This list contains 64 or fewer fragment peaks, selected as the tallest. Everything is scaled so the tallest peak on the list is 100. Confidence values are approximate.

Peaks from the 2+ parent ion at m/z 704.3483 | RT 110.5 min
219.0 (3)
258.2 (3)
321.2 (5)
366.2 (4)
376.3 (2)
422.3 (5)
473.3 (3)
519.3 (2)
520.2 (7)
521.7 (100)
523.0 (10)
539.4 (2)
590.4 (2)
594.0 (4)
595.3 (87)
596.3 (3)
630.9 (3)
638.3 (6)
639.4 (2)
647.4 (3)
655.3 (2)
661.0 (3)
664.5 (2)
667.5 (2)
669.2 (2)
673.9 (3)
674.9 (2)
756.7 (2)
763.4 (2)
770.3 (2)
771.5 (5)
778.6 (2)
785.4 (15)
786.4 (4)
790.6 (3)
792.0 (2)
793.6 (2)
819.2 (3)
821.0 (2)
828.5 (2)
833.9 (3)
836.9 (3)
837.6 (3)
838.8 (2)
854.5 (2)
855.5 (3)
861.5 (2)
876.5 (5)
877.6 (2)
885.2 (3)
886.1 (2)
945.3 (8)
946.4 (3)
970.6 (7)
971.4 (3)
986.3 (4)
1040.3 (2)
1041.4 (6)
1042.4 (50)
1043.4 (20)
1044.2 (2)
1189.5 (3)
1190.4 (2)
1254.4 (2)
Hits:
- AFFPC[Carbamidomethyl]FDTPAVK[Label:13C(6)15N(2)] (99%)
Chemical formula: C61[13C]6H94N12[15N]2O17S
Calculated monoisotopic mass: 1406.6784 Da
From protein: Aminopeptidase B (RNPEP, Q9H4A4)
Neutral mass: 1406.682 Da
Residues the ladder does not order: A1-F2, P9-K12
Identified fragments:
- y9²⁺, 521.7
- y10²⁺, 595.3
- y9, 1042.4
- y9+i, 1043.4
- y7, 785.4
- y5, 523.0
- y8, 945.3
- y6, 638.3
- y4, 422.3
- y7+i, 786.4
- b3, 366.2
- b8, 986.3
- y8+i, 946.4
- y10, 1189.5
- b7, 885.2
- b2, 219.0
- y8²⁺, 473.3
- b6, 770.3
- y6+i, 639.4
- y10+i, 1190.4
- b7+i, 886.1

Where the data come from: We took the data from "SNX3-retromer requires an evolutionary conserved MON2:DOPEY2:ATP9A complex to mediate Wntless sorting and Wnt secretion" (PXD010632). Source organism: Homo sapiens. Sample details: strain: RPE-1; material: cell lysate; extract: GFP nanotrap immunoprecipitation; silac channels: GFP (light), GFP-SNX3 (medium), GFP-SNX12 (heavy). The proteins had been digested by trypsin. The mass spectrometer used was LTQ Orbitrap Velos, with CID as the fragmentation method. Fragment tolerance: 0.5 m/z.